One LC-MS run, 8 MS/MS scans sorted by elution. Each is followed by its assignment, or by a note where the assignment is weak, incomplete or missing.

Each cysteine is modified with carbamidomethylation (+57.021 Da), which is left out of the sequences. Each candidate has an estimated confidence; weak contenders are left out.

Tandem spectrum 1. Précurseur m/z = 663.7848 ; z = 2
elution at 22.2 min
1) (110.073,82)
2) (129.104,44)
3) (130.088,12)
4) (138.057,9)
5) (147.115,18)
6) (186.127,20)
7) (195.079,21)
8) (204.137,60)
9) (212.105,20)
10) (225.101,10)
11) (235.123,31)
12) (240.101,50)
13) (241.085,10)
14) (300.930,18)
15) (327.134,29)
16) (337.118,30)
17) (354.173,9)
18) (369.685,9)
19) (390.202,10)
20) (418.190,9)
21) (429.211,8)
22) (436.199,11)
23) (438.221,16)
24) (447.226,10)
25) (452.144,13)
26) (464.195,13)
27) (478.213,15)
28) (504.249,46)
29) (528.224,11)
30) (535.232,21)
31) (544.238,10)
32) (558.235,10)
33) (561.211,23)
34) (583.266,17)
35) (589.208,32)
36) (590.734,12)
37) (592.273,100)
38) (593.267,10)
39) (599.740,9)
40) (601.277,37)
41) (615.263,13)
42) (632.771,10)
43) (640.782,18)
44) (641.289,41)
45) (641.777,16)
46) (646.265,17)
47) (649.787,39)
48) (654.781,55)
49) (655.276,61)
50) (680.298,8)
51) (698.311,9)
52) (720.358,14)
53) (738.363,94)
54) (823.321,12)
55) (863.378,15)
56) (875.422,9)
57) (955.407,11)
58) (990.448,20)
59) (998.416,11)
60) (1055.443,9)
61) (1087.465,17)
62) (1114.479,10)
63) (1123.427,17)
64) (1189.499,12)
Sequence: unassigned
Neutral mass: 1325.555 Da

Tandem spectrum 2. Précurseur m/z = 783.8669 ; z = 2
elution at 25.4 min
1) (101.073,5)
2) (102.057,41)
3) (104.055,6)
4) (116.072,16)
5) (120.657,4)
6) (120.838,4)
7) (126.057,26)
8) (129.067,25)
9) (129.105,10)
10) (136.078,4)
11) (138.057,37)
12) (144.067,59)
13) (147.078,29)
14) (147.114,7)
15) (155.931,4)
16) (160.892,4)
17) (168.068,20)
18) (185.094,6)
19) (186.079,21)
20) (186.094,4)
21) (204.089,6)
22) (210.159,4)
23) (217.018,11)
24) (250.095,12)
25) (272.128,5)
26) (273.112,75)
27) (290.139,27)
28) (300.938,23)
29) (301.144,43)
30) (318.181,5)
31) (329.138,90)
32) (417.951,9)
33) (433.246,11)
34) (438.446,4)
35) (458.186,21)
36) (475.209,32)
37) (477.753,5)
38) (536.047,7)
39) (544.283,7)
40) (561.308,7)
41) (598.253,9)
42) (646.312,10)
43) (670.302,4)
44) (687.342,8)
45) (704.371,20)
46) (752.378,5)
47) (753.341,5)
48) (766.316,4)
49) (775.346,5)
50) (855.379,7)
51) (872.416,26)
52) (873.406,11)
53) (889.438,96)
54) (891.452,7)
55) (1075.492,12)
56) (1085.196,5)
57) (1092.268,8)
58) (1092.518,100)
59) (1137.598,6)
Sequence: not identified
Neutral mass: 1565.719 Da

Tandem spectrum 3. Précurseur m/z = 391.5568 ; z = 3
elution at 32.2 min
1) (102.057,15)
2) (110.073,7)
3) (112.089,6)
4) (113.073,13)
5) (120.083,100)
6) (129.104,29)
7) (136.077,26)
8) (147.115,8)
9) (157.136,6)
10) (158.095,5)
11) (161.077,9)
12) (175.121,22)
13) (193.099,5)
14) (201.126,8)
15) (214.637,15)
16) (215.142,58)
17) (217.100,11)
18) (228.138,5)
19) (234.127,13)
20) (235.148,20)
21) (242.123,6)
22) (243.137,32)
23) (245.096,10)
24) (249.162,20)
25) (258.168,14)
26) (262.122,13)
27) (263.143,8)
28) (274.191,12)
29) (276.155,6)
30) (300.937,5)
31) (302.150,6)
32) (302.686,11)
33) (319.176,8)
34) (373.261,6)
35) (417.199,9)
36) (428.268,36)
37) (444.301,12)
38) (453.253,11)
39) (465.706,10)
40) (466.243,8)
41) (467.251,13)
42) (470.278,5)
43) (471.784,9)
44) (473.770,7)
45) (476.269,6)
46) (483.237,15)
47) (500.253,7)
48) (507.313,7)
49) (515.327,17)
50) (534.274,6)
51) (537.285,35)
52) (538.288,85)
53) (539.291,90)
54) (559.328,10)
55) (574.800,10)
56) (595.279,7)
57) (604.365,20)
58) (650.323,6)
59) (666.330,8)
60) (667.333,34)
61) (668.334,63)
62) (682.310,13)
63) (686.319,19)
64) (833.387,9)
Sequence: ETNRIDAVVR
Conf.: 0.90
Elemental formula: C48H85N17O17
Intensity explained: 10%
Bonds covered: 6 of 9
Taxon: Carnobacterium maltaromaticum
Neutral mass: 1171.649 Da
Stretches of unproven order: E1-T2, N3-I5
Peak labels: 175.121 is y1, 483.237 is b4-18, 102.057 is a1, 274.191 is y2, 444.301 is y4, 559.328 is y5, 471.784 is y8^2, 373.261 is y3, 112.089 is immonium R-17, 242.123 is b4-18^2, 158.095 is y1-17
Probable second peptide in the scan: IEAFSGR/2 at m/z 390.21, with 243.137 is b2, 319.176 is y3, 466.243 is y4, 537.285 is y5, 666.330 is y6

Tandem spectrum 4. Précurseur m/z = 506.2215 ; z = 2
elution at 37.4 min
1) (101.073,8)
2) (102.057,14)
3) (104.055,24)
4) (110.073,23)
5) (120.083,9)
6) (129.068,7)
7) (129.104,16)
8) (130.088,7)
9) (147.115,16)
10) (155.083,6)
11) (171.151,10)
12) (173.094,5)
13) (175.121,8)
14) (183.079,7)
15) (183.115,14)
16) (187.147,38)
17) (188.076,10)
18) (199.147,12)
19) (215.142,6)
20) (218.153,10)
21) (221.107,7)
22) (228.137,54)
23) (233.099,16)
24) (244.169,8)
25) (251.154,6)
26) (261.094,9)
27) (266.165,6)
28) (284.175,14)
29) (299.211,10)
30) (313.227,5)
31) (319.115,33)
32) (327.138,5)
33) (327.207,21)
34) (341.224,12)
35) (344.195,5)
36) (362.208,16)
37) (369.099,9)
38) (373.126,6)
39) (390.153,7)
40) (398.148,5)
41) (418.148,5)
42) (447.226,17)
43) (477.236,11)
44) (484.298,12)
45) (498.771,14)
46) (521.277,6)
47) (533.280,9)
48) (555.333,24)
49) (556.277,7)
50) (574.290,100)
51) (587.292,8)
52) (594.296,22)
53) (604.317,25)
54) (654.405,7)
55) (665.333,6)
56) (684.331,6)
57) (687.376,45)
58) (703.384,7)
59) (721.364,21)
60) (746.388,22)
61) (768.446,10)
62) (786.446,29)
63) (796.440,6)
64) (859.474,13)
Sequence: unidentified
Neutral mass: 1010.428 Da

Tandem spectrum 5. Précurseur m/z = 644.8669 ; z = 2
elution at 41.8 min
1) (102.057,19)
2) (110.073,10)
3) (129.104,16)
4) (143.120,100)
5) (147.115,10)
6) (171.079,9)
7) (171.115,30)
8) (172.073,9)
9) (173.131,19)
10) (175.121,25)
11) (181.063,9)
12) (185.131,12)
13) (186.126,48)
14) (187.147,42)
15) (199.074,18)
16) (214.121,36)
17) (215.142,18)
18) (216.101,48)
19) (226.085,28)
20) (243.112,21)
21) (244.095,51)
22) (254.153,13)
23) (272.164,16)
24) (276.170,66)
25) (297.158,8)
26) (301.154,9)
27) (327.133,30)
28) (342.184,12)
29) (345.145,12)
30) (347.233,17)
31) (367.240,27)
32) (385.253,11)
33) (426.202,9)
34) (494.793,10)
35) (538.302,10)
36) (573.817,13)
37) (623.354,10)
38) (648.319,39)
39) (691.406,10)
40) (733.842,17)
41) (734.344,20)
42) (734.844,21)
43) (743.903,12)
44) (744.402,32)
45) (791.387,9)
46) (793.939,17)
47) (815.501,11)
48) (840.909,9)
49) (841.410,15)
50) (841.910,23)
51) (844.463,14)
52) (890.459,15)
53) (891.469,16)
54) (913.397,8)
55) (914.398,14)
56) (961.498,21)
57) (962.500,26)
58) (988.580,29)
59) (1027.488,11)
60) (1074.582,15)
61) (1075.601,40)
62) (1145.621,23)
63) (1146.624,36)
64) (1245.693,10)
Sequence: NVSPSITLATSAK
Conf.: 0.60
Neutral mass: 1287.719 Da
Peak labels: 186.126 is a2, 214.121 is b2, 988.580 is y10, 129.104 is y1-18, 147.115 is y1, 691.406 is y7, 494.793 is y10^2, 301.154 is b3

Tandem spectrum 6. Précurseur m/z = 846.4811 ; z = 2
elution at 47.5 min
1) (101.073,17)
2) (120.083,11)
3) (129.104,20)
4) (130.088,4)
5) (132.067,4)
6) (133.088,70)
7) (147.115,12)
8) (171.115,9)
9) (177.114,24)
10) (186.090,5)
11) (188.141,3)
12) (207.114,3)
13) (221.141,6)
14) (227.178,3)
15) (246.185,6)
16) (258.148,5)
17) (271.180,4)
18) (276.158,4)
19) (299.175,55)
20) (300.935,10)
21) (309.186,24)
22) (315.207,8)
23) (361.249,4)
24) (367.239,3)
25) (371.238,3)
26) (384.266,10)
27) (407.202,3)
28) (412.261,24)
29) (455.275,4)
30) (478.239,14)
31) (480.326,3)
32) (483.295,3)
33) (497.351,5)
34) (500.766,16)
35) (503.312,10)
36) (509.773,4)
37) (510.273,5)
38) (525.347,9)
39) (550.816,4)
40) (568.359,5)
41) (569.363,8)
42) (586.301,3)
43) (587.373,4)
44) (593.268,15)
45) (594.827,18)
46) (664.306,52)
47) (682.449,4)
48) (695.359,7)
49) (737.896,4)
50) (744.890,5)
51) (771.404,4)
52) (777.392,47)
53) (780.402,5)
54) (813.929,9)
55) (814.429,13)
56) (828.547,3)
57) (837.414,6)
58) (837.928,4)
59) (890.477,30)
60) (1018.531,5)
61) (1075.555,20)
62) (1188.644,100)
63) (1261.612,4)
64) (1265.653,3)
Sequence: unidentified
Neutral mass: 1690.948 Da

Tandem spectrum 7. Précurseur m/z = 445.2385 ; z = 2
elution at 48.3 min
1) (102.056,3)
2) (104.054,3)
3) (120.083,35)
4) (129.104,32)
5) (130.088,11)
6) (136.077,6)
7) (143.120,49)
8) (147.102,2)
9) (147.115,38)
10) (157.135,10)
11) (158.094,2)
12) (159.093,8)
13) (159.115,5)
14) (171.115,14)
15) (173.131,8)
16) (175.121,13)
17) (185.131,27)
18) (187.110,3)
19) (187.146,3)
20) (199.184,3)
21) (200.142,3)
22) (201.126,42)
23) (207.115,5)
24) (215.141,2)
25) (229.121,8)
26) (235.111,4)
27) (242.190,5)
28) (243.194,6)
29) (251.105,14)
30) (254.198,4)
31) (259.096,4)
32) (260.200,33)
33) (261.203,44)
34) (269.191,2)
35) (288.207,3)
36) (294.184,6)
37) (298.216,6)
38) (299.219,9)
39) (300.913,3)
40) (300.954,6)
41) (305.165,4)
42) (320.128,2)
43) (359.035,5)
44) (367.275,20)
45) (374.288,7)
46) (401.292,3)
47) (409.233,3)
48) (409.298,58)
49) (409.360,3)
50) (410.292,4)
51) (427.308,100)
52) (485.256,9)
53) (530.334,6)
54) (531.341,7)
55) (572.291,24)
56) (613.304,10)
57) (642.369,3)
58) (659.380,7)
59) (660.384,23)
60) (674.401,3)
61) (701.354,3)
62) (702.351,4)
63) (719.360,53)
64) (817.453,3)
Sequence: AVFSYFR
Conf.: 0.65
Neutral mass: 888.462 Da
Peak labels: 719.360 is y5, 143.120 is a2, 120.083 is immonium F, 572.291 is y4, 171.115 is b2, 175.121 is y1, 485.256 is y3, 136.077 is immonium Y, 305.165 is y2-17, 701.354 is y5-18, 158.094 is y1-17

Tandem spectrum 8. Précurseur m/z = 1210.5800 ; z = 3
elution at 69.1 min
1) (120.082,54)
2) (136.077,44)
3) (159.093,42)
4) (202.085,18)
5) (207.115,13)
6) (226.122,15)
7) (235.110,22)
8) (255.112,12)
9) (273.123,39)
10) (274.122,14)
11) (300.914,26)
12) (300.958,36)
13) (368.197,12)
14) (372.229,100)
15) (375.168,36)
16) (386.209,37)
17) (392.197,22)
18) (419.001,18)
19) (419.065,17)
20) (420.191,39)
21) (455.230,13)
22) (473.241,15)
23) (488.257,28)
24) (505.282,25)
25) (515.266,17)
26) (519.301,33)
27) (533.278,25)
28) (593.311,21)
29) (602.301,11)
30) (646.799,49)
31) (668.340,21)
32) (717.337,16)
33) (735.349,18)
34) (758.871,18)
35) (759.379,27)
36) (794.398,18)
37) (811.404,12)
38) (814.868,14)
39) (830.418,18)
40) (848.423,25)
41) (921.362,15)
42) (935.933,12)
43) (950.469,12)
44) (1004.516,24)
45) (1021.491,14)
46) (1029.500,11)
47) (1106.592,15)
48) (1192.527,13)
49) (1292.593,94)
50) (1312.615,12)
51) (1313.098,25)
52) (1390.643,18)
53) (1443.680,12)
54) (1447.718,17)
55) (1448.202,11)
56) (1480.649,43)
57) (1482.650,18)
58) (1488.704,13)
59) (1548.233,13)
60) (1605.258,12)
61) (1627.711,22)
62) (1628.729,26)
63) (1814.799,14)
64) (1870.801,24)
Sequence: not identified
Neutral mass: 3628.718 Da

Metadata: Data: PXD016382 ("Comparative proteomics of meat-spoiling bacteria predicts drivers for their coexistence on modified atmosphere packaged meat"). The sample: material: bacterial cells; medium: meat simulation medium; time: exponential growth phase. The proteins had been digested by trypsin. Fragment spectra were generated by HCD and measured on Q Exactive HF-X.